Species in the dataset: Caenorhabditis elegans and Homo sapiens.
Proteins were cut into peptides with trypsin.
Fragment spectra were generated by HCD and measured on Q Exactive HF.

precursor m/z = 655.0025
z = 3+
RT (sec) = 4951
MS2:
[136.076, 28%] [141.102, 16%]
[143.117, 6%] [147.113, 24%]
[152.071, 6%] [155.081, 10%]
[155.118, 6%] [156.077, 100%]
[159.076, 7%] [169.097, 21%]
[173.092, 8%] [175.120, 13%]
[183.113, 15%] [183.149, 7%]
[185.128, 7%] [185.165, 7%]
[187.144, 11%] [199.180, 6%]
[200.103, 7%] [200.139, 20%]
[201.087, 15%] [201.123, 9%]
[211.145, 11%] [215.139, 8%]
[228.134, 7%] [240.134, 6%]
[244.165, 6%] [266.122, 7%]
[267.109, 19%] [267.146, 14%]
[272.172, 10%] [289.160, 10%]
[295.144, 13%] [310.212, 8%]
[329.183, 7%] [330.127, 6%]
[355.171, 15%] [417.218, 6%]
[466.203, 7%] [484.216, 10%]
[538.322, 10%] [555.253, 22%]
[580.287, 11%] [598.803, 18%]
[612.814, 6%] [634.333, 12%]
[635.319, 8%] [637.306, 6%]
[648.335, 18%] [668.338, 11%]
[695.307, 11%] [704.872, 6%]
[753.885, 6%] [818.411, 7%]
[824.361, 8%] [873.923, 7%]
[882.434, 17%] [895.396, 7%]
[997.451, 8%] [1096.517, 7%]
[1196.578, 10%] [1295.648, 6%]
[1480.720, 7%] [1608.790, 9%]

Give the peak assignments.
156.077 [y1]; 173.092 [internal AE-CO]; 183.113 [b2-NH3]; 183.149 [internal PI-CO]; 185.128 [internal IA]; 200.103 [internal AQ]; 200.139 [b2]; 201.087 [internal AE]; 211.145 [internal PI]; 267.109 [y2-NH3]; 329.183 [b3]; 355.171 [y3]; 466.203 [y4-H2O]; 484.216 [y4]; 555.253 [y5]; 598.803 [b10^2]; 648.335 [b11^2]; 668.338 [y6]; 704.872 [b12^2]; 873.923 [y15-NH3^2]; 882.434 [y15^2]

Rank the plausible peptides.
AKEENRPIEEVIAEAQH
Probability: 0.99

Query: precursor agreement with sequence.
The theoretical m/z is 655.0008, which gives an error of +2.5 ppm.

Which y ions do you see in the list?
y1, y3, y4, y5, y6 and y15.